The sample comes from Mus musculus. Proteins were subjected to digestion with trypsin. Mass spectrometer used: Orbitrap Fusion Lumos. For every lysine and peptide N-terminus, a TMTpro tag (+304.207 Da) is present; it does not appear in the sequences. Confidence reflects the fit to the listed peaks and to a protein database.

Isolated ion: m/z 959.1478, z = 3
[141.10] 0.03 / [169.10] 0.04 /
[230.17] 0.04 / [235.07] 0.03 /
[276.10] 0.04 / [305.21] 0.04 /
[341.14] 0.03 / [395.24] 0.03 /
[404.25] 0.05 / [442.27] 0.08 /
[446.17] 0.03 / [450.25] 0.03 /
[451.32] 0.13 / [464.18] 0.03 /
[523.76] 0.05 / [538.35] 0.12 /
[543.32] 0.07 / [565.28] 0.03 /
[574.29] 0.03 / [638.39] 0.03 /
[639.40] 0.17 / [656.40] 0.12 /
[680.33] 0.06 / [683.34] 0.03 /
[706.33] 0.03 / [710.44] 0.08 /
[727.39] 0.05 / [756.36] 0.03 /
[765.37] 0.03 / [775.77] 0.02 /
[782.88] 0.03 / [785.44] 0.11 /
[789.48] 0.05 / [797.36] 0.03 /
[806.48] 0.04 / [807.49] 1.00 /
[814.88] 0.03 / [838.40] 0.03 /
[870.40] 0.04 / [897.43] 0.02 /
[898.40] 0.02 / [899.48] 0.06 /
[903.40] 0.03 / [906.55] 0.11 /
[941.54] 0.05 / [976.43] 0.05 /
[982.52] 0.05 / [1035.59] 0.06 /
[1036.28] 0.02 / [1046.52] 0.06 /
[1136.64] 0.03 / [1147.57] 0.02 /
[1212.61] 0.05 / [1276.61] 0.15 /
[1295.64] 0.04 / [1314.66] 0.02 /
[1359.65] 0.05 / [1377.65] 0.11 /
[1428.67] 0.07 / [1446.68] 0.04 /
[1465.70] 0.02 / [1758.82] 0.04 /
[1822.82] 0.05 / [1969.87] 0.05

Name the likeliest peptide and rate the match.
HTIENM[Oxidation]TETSM[Oxidation]QTEVPATSK (near certain, 99%)

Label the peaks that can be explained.
y5	807.49
y3	639.40
b8	1276.61
y1	451.32
b3	656.40
y2	538.35
y6	906.55
b4	785.44
b9	1377.65
y4	710.44
b1	442.27
b2	543.32
b5	899.48
b9-H2O^2	680.33
b6	1046.52
y7	1035.59
b13-H2O	1822.82
y5-H2O	789.48
y5^2	404.25
b14	1969.87
b14-H2O^2	976.43
b8-CH4SO	1212.61
b9-H2O	1359.65
b6-CH4SO	982.52
b6^2	523.76
internal M[Oxidation]Q	276.10
intact tag	305.21
b10-H2O	1446.68
b12^2	870.40
internal PA	169.10
y8	1136.64
b7^2	574.29
internal SM[Oxidation]	235.07
y5-H2O^2	395.24
b5^2	450.25
b7-H2O^2	565.28
internal PA-CO	141.10
internal TSM[Oxidation]Q	464.18
b3-H2O	638.39
b11-H2O^2	797.36
b7	1147.57

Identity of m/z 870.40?
m/z: 870.40 | Ion: b12^2 | Description: the first 12 residues (HTIENMTETSMQ), charge 2+

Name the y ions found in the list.
y1, y2, y3, y4, y5, y6, y7 and y8.